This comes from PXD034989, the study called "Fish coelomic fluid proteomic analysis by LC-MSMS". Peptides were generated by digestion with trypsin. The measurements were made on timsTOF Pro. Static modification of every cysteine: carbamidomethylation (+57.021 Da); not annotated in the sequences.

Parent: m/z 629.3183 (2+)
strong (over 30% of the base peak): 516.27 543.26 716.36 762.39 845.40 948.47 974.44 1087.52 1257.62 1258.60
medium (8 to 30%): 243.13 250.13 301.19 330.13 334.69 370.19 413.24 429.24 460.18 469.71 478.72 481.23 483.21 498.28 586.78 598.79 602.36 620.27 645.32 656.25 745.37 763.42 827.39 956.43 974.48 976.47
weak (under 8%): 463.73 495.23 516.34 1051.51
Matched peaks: 845.40 y8+, 974.44 y9+, 716.36 y7+, 1087.52 y10+, 1257.62 precursor+, 516.27 y5+, 827.39 y8-H2O+, 645.32 y6+, 956.43 y9-H2O+, 429.24 y4+, 330.13 internal EEA, 301.19 y3+, 413.24 b4+, 478.72 y9-H2O++
Sequences that fit:
- AVLEEAESQGPK, probability 99%
Modified residues: none; Molecular formula: C53H88N14O21; Precursor error: -2.2 ppm; Explained intensity: 58%; Bond coverage: 8 of 11; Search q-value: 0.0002; Neutral mass: 1256.622 Da